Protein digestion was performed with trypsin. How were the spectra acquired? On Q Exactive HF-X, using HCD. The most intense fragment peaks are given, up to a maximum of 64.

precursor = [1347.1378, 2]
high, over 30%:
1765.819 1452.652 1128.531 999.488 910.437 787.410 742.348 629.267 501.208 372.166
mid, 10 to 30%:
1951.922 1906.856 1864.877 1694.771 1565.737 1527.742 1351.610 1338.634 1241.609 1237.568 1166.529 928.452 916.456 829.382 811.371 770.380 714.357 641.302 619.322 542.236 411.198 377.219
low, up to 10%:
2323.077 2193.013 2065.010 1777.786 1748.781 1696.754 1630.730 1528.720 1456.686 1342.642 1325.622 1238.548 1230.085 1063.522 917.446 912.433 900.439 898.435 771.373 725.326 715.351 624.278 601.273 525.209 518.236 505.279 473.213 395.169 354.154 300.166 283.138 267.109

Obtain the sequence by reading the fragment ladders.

With a charge of 2+, the precursor at m/z 1347.1378 amounts to 2692.261 Da as a neutral molecule.

Here is the y series, read from the C-terminus and starting from water plus a proton (19.018):
y 377.219: +358.201 = a gap that this step does not resolve
y 505.279: +128.060 = Q
y 619.322: +114.043 = N
y 787.410: +168.088 = a gap, perhaps A + P
y 916.456: +129.046 = E
y 1063.522: +147.066 = F
y 1166.529: +103.007 = C
y 1237.568: +71.039 = A
y 1351.610: +114.042 = N
y 1452.652: +101.042 = T
y 1565.737: +113.085 = L/I
y 1694.771: +129.034 = E
y 1765.819: +71.048 = A
y 1864.877: +99.058 = V
y 1951.922: +87.045 = S
y 2065.010: +113.088 = L/I
Step from the last y ion to MH+: 628.26 = a gap that this step does not resolve

b series, reading in from the N-terminus, initial value a proton (1.007):
b 372.166: +371.159 = a gap that this step does not resolve
b 501.208: +129.042 = E
b 629.267: +128.059 = Q
b 742.348: +113.081 = L/I
b 829.382: +87.034 = S
b 928.452: +99.070 = V
b 999.488: +71.036 = A
b 1128.531: +129.043 = E
b 1241.609: +113.078 = L/I
b 1527.742: +286.133 = a gap that this step does not resolve
b 1906.856: +379.114 = a gap that this step does not resolve

These singly charged ions give only part of the sequence: (371.159 Da)EQLSVAELTNACFE(168.088 Da)NQ(358.201 Da). Read L as L or I.

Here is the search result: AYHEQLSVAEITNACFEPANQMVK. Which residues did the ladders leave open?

371.159: AYH, 371.159 by calculation
168.088: PA, 168.090 by calculation
358.201: MVK, 358.204 by calculation
The peptide's calculated mass is 2692.263 Da.

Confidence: almost certain, 99%
Explained peaks: [(787.410, "y7"), (742.348, "b6"), (629.267, "b5"), (910.437, "b8-H2O"), (372.166, "b3"), (501.208, "b4"), (1765.819, "y16"), (1128.531, "b10"), (1452.652, "y13"), (999.488, "b9"), (829.382, "b7"), (1951.922, "y18"), (811.371, "b7-H2O"), (1241.609, "b11"), (928.452, "b8"), (1906.856, "b17"), (1166.529, "y10"), (1565.737, "y14"), (1694.771, "y15"), (619.322, "y5"), (1351.610, "y12"), (411.198, "internal PANQ"), (1338.634, "precursor-NH3 2+"), (916.456, "y8"), (542.236, "internal PANQM"), (1237.568, "y11"), (770.380, "y7-NH3"), (1527.742, "b14"), (714.357, "a6"), (641.302, "internal PANQMV"), (377.219, "y3"), (1864.877, "y17"), (267.109, "internal HE"), (354.154, "b3-H2O"), (1230.085, "y22 2+"), (1063.522, "y9"), (395.169, "internal HEQ"), (2065.010, "y19"), (505.279, "y4"), (601.273, "a5"), (283.138, "internal PAN"), (1748.781, "y16-NH3"), (1325.622, "b12-NH3"), (473.213, "a4"), (725.326, "b6-NH3"), (898.435, "y8-H2O")]